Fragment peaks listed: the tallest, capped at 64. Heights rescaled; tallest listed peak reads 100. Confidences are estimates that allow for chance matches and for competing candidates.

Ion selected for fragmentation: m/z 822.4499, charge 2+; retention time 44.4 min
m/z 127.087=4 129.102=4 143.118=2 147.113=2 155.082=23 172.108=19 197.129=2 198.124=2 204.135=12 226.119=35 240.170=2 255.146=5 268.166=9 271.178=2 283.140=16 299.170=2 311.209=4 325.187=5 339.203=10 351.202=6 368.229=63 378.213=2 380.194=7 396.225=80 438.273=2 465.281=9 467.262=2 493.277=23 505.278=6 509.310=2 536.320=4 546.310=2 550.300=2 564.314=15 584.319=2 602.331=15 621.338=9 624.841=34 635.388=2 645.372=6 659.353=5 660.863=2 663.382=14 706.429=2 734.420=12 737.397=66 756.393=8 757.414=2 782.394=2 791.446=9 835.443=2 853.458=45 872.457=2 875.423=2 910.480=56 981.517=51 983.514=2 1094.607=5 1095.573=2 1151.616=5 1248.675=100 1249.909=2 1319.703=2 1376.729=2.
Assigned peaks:
y1	147.11
y2	204.14
y3	351.20
y5	505.28
y6	602.33
y7	659.35
y9	853.46
y10	910.48
y11	981.52
y12	1094.61
y13	1151.62
y14	1248.68
y14 2+	624.84
y15	1319.70
y16	1376.73
y17 2+	737.40
b3	268.17
b4	325.19
b5	396.23
b6	493.28
b7	550.30
b8	663.38
b9	734.42
b10	791.45
y1-H2O	129.10
b5-H2O	378.21
b8-H2O	645.37
a2	143.12
a3	240.17
a5	368.23
a6	465.28
a8	635.39
a9	706.43
internal-PG-CO	127.09
internal-PG	155.08
internal-PGA	226.12
internal-GAPG	283.14
internal-GIAG	299.17
internal-LPGA	339.20
internal-PGAPG	380.19
Likeliest peptide: GLPGAPGIAGPPGPPGFGK (0.99)
PTMs: none
Theoretical neutral mass: 1642.8831 Da
Precursor error: +1.3 ppm
Share of listed intensity explained: 88%
Cleavages seen: 15 of 18
Protein match: Collagen alpha-1(X) chain (COL10A1, Q03692)
Location: 282-300
Taxon: Homo sapiens
Observed mass: 1642.885 Da

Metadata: Organism: Homo sapiens. The proteins had been digested by trypsin. MS2 fragmentation method: HCD.